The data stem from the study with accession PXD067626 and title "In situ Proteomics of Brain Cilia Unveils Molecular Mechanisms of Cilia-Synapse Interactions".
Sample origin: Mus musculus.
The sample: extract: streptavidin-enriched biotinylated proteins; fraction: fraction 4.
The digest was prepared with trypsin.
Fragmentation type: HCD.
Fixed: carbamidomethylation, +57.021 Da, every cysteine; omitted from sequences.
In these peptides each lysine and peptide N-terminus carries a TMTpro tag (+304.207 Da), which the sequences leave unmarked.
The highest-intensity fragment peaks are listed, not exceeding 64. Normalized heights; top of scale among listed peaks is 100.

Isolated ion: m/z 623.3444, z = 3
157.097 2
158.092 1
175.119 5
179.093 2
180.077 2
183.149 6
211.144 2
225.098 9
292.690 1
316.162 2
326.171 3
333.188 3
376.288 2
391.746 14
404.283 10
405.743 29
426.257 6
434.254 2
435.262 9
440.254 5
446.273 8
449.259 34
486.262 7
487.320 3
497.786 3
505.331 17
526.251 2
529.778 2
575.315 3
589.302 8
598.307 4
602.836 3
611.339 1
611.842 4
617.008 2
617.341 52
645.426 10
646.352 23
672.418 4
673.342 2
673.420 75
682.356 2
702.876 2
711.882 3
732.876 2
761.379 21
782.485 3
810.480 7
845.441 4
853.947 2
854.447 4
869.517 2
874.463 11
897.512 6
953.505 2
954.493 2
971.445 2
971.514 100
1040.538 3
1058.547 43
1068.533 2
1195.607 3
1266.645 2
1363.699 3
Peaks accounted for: 175.119 is y1 +R, 333.188 is y3 +GT, 446.273 is y4 +I, 575.315 is y5 +E, 646.352 is y6 +A, 761.379 is y7 +D, 874.463 is y8 +I, 971.514 is y9 +P, 486.262 is y9++, 1058.547 is y10 +S, 529.778 is y10++, 1195.607 is y11 +H, 598.307 is y11++, 1266.645 is y12 +A, 1363.699 is y13 +P, 682.356 is y13++, 732.876 is y14++ +T, 404.283 is b1 +V, 505.331 is b2 +T, 673.420 is b4 +PA, 810.480 is b5 +H, 405.743 is b5++, 897.512 is b6 +S, 449.259 is b6++, 497.786 is b7++ +P, 611.842 is b9++ +ID, 711.882 is b11++ +AE, 158.092 is y1-NH3, 316.162 is y3-NH3, 953.505 is y9-H2O, 954.493 is y9-NH3, 1040.538 is y10-H2O, 589.302 is y11-H2O++, 673.342 is y13-H2O++, 487.320 is b2-H2O, 440.254 is b6-H2O++, 602.836 is b9-H2O++, 702.876 is b11-H2O++, 376.288 is a1, 645.426 is a4, 782.485 is a5, 869.517 is a6, 617.341 is parent-H2O+++, 183.149 is PI-CO internal, 211.144 is PI internal, 225.098 is HS internal, 326.171 is PID internal, 526.251 is PIDAE internal
Peptide: VTPAHSPIDAEIGTR (99%)
Mods: only the fixed ones
Formula: C75[13C]7H135N21[15N]2O26
Intensity explained: 91%
Cleavages seen: 13 of 14
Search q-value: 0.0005
Species: Mus musculus
Residues whose order the peaks leave open: G13-T14